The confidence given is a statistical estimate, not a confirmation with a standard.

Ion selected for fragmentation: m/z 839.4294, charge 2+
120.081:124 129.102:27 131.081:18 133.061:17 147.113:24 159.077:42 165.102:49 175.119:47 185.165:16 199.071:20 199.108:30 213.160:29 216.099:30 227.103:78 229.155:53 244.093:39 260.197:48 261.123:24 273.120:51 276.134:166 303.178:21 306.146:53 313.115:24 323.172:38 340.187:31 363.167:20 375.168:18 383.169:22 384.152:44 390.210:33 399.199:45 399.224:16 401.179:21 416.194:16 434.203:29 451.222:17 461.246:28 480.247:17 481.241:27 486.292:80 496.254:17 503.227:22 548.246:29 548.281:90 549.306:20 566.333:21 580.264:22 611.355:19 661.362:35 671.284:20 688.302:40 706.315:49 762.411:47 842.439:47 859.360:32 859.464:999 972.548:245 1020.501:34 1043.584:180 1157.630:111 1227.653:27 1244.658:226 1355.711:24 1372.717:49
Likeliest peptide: SAFQSNALPTLSASGAR - 0.99
Mods: none
Explained intensity: 73%
Bond coverage: 14 of 16
Measured neutral mass: 1676.844 Da
Explained peaks:
* 175.119 = y1
* 303.178 = y3
* 390.210 = y4
* 461.246 = y5
* 548.281 = y6
* 661.362 = y7
* 762.411 = y8
* 859.464 = y9
* 972.548 = y10
* 1043.584 = y11
* 1157.630 = y12
* 1244.658 = y13
* 1372.717 = y14
* 159.077 = b2
* 306.146 = b3
* 434.203 = b4
* 706.315 = b7
* 842.439 = y9-NH3
* 416.194 = b4-H2O
* 503.227 = b5-H2O
* 688.302 = b7-H2O
* 131.081 = a2
* 199.108 = PT internal
* 216.099 = QS internal
* 273.120 = SNA internal
* 276.134 = FQ internal
* 363.167 = FQS internal
* 399.224 = PTLS internal
* 401.179 = QSNA internal
* 120.081 = imm. F

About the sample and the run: Sample species: Homo sapiens. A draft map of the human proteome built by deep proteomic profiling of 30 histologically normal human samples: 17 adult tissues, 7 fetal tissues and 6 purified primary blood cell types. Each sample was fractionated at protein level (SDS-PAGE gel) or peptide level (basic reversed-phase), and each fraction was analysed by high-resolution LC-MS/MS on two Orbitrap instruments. Conditions of this sample: clinical group: histologically normal; time: adult; material: monocytes; extract: basic reversed-phase peptide fractionation; method: basic reversed-phase fractionation, LTQ Orbitrap Elite; fraction: 25. MS/MS fragmentation: HCD.